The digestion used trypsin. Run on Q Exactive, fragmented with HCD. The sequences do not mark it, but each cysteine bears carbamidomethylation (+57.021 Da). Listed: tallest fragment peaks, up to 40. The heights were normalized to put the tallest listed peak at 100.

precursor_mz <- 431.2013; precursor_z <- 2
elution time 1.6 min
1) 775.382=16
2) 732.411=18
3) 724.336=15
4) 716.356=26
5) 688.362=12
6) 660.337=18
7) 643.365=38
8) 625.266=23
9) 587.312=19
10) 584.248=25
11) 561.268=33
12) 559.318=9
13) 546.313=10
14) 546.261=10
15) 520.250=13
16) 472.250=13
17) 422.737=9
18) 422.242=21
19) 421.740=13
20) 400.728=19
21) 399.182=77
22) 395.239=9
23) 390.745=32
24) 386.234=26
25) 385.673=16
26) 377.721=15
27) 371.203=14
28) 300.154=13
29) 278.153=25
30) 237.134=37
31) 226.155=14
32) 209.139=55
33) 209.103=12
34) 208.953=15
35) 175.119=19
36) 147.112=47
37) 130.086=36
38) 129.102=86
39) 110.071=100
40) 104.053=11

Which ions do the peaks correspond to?
y1 +K (147.112), y2 +M (278.153), y5 +AM(ox)E (625.266), y6 +V (724.336), b2 +HV (237.134), b5 +AM(ox)E (584.248), y1-H2O (129.102), y1-NH3 (130.086), y5-CH4SO (561.268), y6-CH4SO (660.337), b5-CH4SO (520.250), a2 (209.139), Imm-M (104.053), Imm-H (110.071)

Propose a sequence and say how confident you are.
HVAM(ox)EMK
Estimated probability: 0.99

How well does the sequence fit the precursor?
The calculated m/z comes out at 431.2015, for an error of -0.5 ppm.

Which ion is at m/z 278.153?
Peak at m/z 278.153, assigned y2: the last 2 residues (MK), charge 1+.

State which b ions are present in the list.
b2 and b5.